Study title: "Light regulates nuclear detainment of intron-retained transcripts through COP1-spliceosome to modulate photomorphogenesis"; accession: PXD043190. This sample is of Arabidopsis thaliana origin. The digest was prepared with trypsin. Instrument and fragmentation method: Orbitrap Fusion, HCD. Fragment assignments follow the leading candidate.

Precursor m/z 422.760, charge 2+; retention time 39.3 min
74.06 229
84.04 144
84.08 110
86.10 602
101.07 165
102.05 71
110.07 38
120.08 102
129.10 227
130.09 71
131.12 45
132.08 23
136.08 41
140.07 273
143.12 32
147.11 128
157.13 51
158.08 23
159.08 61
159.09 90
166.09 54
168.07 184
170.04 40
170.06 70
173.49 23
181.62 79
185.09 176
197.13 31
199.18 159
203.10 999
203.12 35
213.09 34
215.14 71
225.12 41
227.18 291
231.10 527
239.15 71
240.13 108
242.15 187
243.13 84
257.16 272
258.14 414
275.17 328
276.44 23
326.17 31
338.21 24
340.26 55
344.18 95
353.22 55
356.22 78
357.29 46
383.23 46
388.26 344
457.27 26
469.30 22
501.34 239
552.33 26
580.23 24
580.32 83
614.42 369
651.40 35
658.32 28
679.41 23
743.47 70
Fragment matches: 74.06: a1, 84.04: Imm-E-H2O, 84.08: Imm-K-NH3, 86.10: Imm-L/I, 101.07: Imm-Q, 102.05: Imm-E, 129.10: y1-H2O, 130.09: y1-NH3, 147.11: y1, 199.18: int. LL-CO, 203.10: a2, 213.09: b2-H2O, 215.14: int. EL-CO, 225.12: int. EL-H2O, 227.18: int. LL, 231.10: b2, 242.15: int. IQ, 243.13: int. EL, 257.16: y2-H2O, 258.14: y2-NH3, 275.17: y2, 326.17: b3-H2O, 338.21: int. ELL-H2O, 340.26: int. LLI, 344.18: b3, 356.22: int. ELL, 388.26: y3, 457.27: b4, 469.30: int. ELLI, 501.34: y4, 614.42: y5, 743.47: y6
Ranked matches:
  TELLIQK	very high
Mods: none | Calculated mass: 843.5066 Da | Matched intensity: 76% | Bond coverage: 6 of 6 | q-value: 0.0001